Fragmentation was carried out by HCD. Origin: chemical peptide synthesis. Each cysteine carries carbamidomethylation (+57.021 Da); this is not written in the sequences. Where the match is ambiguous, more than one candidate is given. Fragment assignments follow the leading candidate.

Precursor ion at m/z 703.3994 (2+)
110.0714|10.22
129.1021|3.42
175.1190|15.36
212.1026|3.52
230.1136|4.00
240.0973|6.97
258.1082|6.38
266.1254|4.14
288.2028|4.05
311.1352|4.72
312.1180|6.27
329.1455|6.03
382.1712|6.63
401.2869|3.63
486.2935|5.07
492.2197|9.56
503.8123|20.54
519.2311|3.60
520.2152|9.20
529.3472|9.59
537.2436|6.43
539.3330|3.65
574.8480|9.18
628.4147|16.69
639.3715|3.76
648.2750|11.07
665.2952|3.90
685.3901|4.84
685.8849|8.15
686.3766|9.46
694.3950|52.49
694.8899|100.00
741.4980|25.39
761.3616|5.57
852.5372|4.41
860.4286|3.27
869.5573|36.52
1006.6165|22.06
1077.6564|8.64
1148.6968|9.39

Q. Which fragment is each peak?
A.
175.12: y1
288.20: y2
401.29: y3
529.35: y4
628.41: y5
741.50: y6
869.56: y7
1006.62: y8
503.81: y8²⁺
1077.66: y9
539.33: y9²⁺
1148.70: y10
574.85: y10²⁺
639.37: y11²⁺
258.11: b2
329.15: b3
537.24: b5
665.30: b6
852.54: y7-NH3
240.10: b2-H2O
311.14: b3-H2O
312.12: b3-NH3
382.17: b4-H2O
519.23: b5-H2O
520.22: b5-NH3
648.28: b6-NH3
761.36: b7-NH3
860.43: b8-NH3
230.11: a2
694.40: precursor-H2O²⁺
694.89: precursor-NH3²⁺
266.13: int HQ
110.07: imm(H)

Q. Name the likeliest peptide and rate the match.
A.
- QEAAHQIVQLIR - firm

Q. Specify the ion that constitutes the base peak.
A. The peak at m/z 694.8899 is precursor-NH3²⁺: the whole peptide after loss of ammonia.